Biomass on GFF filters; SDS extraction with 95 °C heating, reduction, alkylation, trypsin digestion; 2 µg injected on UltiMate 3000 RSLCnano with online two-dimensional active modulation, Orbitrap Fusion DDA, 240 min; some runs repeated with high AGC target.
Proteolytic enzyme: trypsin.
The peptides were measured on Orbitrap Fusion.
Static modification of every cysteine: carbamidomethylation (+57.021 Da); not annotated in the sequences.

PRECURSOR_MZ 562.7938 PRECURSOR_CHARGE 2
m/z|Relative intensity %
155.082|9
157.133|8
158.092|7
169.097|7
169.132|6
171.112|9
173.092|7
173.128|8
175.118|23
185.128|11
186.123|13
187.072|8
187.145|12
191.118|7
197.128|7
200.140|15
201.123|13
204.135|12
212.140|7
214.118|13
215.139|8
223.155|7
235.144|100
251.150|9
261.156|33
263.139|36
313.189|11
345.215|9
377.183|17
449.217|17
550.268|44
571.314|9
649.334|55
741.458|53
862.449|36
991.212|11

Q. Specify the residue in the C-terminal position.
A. Lysine [K].

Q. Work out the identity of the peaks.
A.
* 173.128 = int(VT-CO)
* 186.123 = y2-H2O
* 201.123 = int(VT)
* 204.135 = y2
* 214.118 = int(VN)
* 235.144 = a2
* 261.156 = y3
* 263.139 = b2
* 313.189 = int(VNV)
* 377.183 = b3
* 449.217 = y5
* 550.268 = y6
* 649.334 = y7
* 862.449 = y9

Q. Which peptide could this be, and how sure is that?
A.
1. YVNVVTGMGGK (confident)

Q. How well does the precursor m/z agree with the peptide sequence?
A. Error in ppm: +3.1 (calculated m/z 562.7921).

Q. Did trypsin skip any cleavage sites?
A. None present.

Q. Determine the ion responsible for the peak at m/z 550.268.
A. m/z 550.268, ion y6, the last 6 residues (TGMGGK), charge 1+.

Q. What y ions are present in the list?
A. y2, y3, y5, y6, y7 and y9.